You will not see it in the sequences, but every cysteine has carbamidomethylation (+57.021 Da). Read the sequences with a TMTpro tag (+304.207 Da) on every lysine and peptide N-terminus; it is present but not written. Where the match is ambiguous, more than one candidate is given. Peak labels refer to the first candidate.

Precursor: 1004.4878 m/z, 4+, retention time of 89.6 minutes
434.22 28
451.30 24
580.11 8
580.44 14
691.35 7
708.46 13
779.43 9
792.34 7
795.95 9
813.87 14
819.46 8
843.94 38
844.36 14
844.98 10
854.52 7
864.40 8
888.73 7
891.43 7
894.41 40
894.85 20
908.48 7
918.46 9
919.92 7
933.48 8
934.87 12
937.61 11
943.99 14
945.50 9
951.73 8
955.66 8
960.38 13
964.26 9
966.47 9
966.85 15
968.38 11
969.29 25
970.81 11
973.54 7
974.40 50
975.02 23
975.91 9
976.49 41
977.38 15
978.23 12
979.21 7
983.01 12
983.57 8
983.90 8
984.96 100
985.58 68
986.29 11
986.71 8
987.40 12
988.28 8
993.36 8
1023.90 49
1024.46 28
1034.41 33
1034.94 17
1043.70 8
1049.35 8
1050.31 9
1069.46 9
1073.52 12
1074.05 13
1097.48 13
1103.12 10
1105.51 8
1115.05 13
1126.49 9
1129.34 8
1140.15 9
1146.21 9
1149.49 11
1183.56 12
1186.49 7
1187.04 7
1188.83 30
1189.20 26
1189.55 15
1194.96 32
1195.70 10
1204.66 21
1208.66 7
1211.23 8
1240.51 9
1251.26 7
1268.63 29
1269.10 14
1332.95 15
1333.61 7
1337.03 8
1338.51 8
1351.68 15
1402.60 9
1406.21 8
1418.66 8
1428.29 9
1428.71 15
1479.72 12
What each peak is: {"y1": 451.30, "y2": 580.44, "y3": 708.46, "y4": 779.43, "y5": 908.48, "y13^2+": 843.94, "y14^2+": 894.41, "y15^2+": 974.40, "y16^2+": 1023.90, "y20^2+": 1268.63, "y21^2+": 1332.95, "y22^2+": 1406.21, "b1": 434.22, "b3": 691.35, "b4": 792.34, "b8": 1204.66, "b9": 1351.68, "b10": 1479.72, "b14^2+": 984.96, "b15^2+": 1034.41, "b22^2+": 1402.60, "y5-NH3": 891.43, "b6-H2O": 976.49, "b9-H2O": 1333.61, "b7-H2O or y17^2+": 1073.52, "y19^2+ or y29^3+": 1194.96, "b6-H2O 13C": 977.38}
Suggested sequence: EPCTDSPLFQFDQVVCTPHLGASTDEAQEK [0.99]
PTMs: only the fixed ones | Chemical formula: C161[13C]14H270N40[15N]4O59S2 | Theoretical neutral mass: 4013.9272 Da | Error: -1.3 ppm | Explained intensity: 42% | Cleavages seen: 16 of 29 | From protein: D-3-phosphoglycerate dehydrogenase (KY5_5674, A0A291QGG2) | Species: Streptomyces formicae

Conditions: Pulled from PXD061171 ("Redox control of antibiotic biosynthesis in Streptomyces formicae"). In terms of species, the sample is from Streptomyces formicae. Sample details: material: whole-cell biomass; medium: SFM agar; time: 5 days growth. Proteins were proteolysed with trypsin. Acquired on Orbitrap Eclipse with CID. The fragment scans are low resolution (about ±0.5 m/z).